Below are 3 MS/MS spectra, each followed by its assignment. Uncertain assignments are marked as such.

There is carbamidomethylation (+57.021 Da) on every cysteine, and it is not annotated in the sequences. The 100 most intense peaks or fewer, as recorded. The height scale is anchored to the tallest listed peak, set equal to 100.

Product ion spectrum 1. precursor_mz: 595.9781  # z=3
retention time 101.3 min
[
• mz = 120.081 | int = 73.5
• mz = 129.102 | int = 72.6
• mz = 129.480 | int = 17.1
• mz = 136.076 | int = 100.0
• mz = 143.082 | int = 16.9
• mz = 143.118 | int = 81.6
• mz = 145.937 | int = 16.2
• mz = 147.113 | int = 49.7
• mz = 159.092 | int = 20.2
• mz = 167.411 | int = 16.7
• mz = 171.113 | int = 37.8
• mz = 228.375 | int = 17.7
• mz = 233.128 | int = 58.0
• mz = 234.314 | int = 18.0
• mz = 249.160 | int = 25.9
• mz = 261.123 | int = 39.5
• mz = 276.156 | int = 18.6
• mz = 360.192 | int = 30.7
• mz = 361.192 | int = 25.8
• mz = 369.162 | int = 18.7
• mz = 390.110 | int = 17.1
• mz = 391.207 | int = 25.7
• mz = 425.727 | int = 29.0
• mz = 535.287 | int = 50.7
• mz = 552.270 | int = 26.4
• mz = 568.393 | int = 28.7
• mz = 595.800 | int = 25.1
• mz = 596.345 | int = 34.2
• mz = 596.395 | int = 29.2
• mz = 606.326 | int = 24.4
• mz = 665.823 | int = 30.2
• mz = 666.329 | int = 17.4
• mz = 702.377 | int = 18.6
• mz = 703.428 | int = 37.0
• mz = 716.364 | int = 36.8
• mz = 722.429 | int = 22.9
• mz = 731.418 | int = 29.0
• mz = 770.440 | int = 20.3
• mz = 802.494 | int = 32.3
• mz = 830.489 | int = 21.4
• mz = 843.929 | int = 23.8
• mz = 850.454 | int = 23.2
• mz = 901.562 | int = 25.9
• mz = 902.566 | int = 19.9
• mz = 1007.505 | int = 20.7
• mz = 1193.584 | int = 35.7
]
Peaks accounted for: y1 (147.113) | y2 (276.156) | y4 (552.270) | y8 (1007.505) | y9 (1193.584) | y10^2+ (665.823) | y14^2+ (843.929) | b2 (171.113) | y1-18 (129.102) | a2 (143.118) | imm(F) (120.081) | imm(W) (159.092) | y10^2+ 13C (666.329)
Best hit: VAATLHWNLDIFEEK
P(correct): 98%
Could also be: nothing close
Explained intensity: 35% | Bond coverage: 8 of 14 | Species: Trichoplusia ni | Stretches of unproven order: A3-L5, N8-I11, F12-E13

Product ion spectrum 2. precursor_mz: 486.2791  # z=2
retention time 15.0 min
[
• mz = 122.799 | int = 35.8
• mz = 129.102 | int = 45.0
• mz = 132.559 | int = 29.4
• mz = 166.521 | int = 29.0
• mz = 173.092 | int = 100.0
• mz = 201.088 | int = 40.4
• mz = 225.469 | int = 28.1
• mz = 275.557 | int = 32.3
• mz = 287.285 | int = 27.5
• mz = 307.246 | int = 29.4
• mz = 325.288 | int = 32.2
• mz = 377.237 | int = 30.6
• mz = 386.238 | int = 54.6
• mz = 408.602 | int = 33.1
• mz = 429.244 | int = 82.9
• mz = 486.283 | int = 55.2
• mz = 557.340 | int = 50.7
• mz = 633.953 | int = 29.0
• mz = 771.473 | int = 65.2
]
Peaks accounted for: y4 (429.244) | y5 (557.340) | y7 (771.473) | y7^2+ (386.238) | b2 (201.088) | y1-18 (129.102) | y7-18^2+ (377.237) | a2 (173.092)
Best hit: AETIKPQGK
P(correct): 80%
Could also be: nothing close

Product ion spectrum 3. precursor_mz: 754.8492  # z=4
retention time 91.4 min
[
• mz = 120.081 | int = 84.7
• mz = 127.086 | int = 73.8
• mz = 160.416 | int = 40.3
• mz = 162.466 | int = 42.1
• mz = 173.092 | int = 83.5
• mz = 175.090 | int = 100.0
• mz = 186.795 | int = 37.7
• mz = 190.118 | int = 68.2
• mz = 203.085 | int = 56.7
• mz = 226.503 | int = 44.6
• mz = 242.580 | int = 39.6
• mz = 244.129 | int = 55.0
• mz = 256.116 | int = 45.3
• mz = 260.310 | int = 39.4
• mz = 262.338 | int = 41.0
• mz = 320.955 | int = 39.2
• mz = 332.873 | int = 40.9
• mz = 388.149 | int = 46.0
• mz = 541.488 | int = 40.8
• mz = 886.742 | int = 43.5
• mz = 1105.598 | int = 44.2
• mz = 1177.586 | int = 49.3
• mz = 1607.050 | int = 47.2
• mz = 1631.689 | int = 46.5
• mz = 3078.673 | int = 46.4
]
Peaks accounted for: -
Best hit: no confident match

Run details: Species of origin: Trichoplusia ni. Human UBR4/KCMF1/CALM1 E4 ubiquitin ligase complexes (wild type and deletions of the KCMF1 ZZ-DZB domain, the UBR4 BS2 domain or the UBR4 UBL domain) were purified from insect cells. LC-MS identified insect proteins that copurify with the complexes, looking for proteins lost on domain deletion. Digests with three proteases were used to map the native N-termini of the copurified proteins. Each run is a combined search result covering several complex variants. The sample: strain: High Five cells; material: purified recombinant human UBR4/KCMF1/CALM1 complex with copurified insect proteins; extract: HisTrap affinity and size-exclusion purification. Digested with trypsin. Instrument: Orbitrap Exploris 480, HCD.